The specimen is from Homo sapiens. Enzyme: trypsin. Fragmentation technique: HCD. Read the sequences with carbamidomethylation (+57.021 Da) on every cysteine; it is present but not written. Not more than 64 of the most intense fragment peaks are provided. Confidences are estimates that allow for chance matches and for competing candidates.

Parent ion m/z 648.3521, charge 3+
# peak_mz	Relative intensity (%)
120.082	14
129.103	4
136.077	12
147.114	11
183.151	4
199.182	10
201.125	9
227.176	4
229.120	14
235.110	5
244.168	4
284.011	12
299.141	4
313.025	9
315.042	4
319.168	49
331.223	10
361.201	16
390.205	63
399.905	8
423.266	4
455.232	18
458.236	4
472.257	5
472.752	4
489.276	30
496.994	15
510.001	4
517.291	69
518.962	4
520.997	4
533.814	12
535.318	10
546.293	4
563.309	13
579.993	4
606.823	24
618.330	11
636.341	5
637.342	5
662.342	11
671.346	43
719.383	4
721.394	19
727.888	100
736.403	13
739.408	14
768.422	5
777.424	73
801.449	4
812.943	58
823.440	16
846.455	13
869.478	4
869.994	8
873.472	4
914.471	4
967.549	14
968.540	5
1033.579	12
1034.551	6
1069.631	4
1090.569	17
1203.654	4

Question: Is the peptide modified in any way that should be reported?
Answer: Yes, the peptide is modified: acetylation on the N-terminus.

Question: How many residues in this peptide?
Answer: A total of 16 residues.

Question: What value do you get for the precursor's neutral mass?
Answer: In daltons, 1942.034, from (m/z − 1.00728) × 3.

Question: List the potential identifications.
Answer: [+42.0106]-YLAVLESPIPEDKDRR [secure, 99%]

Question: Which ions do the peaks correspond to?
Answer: 136.077 imm Y, 319.168 b2, 331.223 y2, 390.205 b3, 458.236 y7^2, 489.276 b4, 563.309 y9^2, 579.993 y15^3, 606.823 y10^2, 662.342 y11-H2O^2, 671.346 y11^2, 719.383 y12-NH3^2, 727.888 y12^2, 768.422 y13-H2O^2, 777.424 y13^2, 812.943 y14^2, 869.478 y15^2